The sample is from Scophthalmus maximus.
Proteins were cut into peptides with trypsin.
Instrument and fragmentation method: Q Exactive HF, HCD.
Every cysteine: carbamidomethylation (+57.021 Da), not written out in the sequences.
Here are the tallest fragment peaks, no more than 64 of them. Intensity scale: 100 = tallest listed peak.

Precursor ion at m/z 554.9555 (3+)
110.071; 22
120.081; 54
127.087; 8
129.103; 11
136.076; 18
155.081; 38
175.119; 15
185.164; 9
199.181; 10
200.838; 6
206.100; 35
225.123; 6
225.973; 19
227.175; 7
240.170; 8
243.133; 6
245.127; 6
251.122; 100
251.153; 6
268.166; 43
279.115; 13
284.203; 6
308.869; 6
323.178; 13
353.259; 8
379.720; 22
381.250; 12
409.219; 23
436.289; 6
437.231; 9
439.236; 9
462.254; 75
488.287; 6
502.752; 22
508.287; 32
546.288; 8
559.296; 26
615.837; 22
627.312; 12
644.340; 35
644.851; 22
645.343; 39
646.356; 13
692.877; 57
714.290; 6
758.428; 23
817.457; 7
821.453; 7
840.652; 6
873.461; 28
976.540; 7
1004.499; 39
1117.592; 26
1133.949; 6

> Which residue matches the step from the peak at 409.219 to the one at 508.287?
Observed 99.068, residue mass 99.068, matched to valine (V).

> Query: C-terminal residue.
It is arginine (R).

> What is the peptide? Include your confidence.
{"MFPGLLMDLHVYAR": "confident"}

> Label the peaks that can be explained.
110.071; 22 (immonium H)
120.081; 54 (immonium F)
127.087; 8 (PG-CO internal)
129.103; 11 (unknown)
136.076; 18 (immonium Y)
155.081; 38 (PG internal)
175.119; 15 (y1)
185.164; 9 (unknown)
199.181; 10 (LL-CO internal)
200.838; 6 (unknown)
206.100; 35 (unknown)
225.123; 6 (unknown)
225.973; 19 (unknown)
227.175; 7 (LL internal)
240.170; 8 (unknown)
243.133; 6 (unknown)
245.127; 6 (FP internal)
251.122; 100 (a2)
251.153; 6 (unknown)
268.166; 43 (PGL internal)
279.115; 13 (b2)
284.203; 6 (unknown)
308.869; 6 (unknown)
323.178; 13 (y5^2+)
353.259; 8 (unknown)
379.720; 22 (y6^2+)
381.250; 12 (PGLL internal)
409.219; 23 (y3)
436.289; 6 (unknown)
437.231; 9 (y7^2+)
439.236; 9 (unknown)
462.254; 75 (y12^3+)
488.287; 6 (unknown)
502.752; 22 (y8^2+)
508.287; 32 (y4)
546.288; 8 (unknown)
559.296; 26 (y9^2+)
615.837; 22 (y10^2+)
627.312; 12 (PGLLMD internal)
644.340; 35 (y11^2+)
644.851; 22 (unknown)
645.343; 39 (y5)
646.356; 13 (unknown)
692.877; 57 (y12^2+)
714.290; 6 (unknown)
758.428; 23 (y6)
817.457; 7 (unknown)
821.453; 7 (unknown)
840.652; 6 (unknown)
873.461; 28 (y7)
976.540; 7 (unknown)
1004.499; 39 (y8)
1117.592; 26 (y9)
1133.949; 6 (unknown)